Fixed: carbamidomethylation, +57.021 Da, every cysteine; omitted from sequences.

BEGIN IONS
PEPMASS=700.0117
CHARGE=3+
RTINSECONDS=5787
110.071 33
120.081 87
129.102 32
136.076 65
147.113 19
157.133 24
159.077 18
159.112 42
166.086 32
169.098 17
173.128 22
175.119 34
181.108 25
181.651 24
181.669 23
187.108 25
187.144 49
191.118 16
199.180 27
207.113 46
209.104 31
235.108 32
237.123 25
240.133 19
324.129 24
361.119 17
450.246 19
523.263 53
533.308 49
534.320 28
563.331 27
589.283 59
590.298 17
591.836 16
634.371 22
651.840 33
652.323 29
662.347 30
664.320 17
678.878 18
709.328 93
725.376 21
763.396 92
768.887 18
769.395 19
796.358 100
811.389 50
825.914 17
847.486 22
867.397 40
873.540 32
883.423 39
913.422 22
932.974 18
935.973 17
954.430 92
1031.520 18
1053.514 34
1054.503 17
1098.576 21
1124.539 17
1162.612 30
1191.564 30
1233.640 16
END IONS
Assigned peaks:
175.12: y1 +R
450.25: y4 +AFG
563.33: y5 +L
634.37: y6 +A
847.49: y8 +NV
1098.58: y11 +GGH
651.84: y13++ +GF
725.38: y14++ +F
768.89: y15++ +S
825.91: y16++ +N
235.11: b2 +YA
796.36: b7
207.11: a2
110.07: imm. H
120.08: imm. F
136.08: imm. Y
769.40: y15++ isotope
What it could be:
#1 YAVNNSFGFGGHNVALAFGR - 99%
Modified residues: none
Formula: C96H136N28O26
Mass error: -2.3 ppm
Share of listed intensity explained: 29%
Cleavages seen: 11 of 19
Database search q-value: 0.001
Neutral mass: 2097.013 Da

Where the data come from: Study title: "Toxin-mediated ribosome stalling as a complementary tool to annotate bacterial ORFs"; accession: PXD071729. Sample from Mycobacterium tuberculosis H37Rv. Digested with trypsin. The instrument used was Orbitrap Eclipse.